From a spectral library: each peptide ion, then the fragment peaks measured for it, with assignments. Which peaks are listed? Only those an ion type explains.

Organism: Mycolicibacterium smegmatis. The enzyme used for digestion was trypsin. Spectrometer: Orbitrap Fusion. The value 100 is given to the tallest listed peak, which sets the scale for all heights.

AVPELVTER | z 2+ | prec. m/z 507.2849
405.205 24 y3
504.266 36 y4
617.378 100 y5
746.408 58 y6
843.456 70 y7
ID confidence: confident